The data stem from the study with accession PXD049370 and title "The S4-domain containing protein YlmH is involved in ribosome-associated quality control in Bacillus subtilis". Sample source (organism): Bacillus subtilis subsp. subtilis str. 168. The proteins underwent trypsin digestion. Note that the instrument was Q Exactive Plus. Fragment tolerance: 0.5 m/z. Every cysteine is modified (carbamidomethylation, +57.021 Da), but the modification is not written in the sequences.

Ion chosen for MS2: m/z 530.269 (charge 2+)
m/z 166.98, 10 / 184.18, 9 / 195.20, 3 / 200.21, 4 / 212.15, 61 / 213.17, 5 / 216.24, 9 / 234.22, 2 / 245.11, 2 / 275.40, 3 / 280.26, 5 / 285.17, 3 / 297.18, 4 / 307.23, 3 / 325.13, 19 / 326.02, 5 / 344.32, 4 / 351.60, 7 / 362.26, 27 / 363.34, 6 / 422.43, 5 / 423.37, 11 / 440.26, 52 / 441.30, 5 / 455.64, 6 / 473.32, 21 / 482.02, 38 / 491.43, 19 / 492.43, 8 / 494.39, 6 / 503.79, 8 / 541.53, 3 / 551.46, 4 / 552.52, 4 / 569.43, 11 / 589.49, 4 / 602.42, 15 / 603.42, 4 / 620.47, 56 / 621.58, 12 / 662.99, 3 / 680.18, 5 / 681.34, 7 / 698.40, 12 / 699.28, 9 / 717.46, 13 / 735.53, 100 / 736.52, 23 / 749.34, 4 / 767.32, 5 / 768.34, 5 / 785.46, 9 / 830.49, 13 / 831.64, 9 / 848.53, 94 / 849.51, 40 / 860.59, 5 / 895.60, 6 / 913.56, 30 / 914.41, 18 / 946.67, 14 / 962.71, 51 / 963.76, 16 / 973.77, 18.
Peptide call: PNIDEESKK (99%)
Matched intensity: 83%
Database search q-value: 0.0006
From protein: Small ribosomal subunit protein bS6 (rpsF, P21468)
Position in protein: 12-20
Protein's organism: Bacillus subtilis
Residues whose order the peaks leave open: none
Annotated peaks: 184.18: a2, 195.20: b2-NH3, 212.15: b2, 275.40: y2, 297.18: a3, 307.23: b3-H2O, 325.13: b3, 344.32: y3-H2O, 362.26: y3, 363.34: y3 iso1, 422.43: b4-H2O, 423.37: b4-NH3, 440.26: b4, 441.30: b4 iso1, 482.02: y8(2+), 491.43: y4, 492.43: y4 iso1, 551.46: b5-H2O, 569.43: b5, 602.42: y5-H2O, 620.47: y5, 621.58: y5 iso1, 681.34: b6-NH3, 698.40: b6, 717.46: y6-H2O, 735.53: y6, 736.52: y6 iso1, 767.32: b7-H2O, 768.34: b7-NH3, 785.46: b7, 830.49: y7-H2O, 831.64: y7-H2O iso1, 848.53: y7, 849.51: y7 iso1, 895.60: b8-H2O, 913.56: b8, 914.41: b8 iso1, 962.71: y8, 963.76: y8 iso1